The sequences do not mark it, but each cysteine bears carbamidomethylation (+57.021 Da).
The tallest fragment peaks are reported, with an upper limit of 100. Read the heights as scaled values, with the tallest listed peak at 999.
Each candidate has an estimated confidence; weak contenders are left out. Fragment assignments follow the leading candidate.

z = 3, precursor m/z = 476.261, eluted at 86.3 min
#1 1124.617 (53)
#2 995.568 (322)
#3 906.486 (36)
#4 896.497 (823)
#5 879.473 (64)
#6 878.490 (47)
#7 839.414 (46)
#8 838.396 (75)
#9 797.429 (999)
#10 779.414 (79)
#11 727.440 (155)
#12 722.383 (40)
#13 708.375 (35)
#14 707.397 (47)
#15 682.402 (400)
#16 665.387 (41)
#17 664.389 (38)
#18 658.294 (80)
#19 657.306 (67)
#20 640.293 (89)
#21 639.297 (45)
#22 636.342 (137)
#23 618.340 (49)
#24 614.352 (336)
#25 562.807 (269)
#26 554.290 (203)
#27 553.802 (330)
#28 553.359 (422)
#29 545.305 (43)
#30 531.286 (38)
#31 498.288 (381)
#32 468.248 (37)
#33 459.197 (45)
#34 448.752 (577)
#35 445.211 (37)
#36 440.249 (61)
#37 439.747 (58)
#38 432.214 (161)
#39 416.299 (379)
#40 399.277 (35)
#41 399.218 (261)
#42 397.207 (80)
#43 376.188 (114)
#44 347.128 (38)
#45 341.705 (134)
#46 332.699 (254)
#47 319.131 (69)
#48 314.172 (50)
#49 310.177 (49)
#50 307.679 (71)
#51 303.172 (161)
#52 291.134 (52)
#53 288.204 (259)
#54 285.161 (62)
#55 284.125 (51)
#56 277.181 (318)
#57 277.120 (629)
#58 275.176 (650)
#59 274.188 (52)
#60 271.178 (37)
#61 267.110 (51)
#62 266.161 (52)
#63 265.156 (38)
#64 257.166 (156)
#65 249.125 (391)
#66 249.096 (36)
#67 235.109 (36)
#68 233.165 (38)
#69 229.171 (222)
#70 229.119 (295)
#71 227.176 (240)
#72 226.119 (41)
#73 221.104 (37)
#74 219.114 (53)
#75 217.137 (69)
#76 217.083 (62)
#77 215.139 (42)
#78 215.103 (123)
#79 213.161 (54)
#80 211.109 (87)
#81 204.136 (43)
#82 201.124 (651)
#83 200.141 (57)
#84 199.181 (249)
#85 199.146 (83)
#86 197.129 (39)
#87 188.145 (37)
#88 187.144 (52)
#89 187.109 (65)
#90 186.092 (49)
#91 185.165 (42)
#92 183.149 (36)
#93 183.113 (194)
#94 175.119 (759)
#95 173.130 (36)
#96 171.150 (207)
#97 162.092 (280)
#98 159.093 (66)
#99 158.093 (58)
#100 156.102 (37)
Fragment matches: y1 +R 175.119, y2 +L 288.204, y3 +K 416.299, y4 +H 553.359, y4++ 277.181, y5 +E 682.402, y5++ 341.705, y6 +D 797.429, y6++ 399.218, y7 +V 896.497, y7++ 448.752, y8 +V 995.568, y8++ 498.288, y9 +E 1124.617, y9++ 562.807, y10++ +F 636.342, b1 +(ac)-L 156.102, b2 +F 303.172, b3 +E 432.214, b4 +V 531.286, y1-NH3 158.093, y2-NH3 271.178, y3-NH3 399.277, y3-NH3++ 200.141, y5-H2O 664.389, y5-H2O++ 332.699, y6-H2O 779.414, y7-H2O 878.490, y7-NH3 879.473, y7-H2O++ 439.747, y9-H2O++ 553.802, y9-NH3++ 554.290, b2-H2O 285.161, a2 275.176, int(VV-CO) 171.150, int(VD-CO) 187.109, int(VV) 199.146, int(EV-CO) 201.124, int(EV-H2O) 211.109, int(VD) 215.103, int(EV) 229.119, int(FE-CO) 249.125, int(HK) 266.161, int(EH) 267.110, int(FE) 277.120, int(VVD) 314.172, int(FEV) 376.188, y7-H2O++ isotope 440.249
Proposed peptide: (ac)-LFEVVDEHKLR
Estimated confidence: 90%
Runners-up: none
Chemical formula: C65H103N17O19
Calculated mass: 1425.7616 Da
Explained intensity: 74%
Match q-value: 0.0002
Source protein: 40S ribosomal protein S6 (RpS6, Q5UAN8)
Residues: 15-25
Organism: Bombyx mori
Observed mass: 1425.761 Da

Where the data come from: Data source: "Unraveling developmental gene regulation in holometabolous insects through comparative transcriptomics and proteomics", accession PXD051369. Taxonomy: Bombyx mori. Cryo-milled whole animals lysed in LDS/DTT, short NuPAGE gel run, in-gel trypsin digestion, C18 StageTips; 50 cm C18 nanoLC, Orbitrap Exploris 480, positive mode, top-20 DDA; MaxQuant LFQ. Recorded for this sample: material: whole animal; time: pupa, day 3 post-pupation; stage: pupa. Proteolysis: trypsin. The measurements used Orbitrap Exploris 480 as the mass spectrometer and HCD for fragmentation.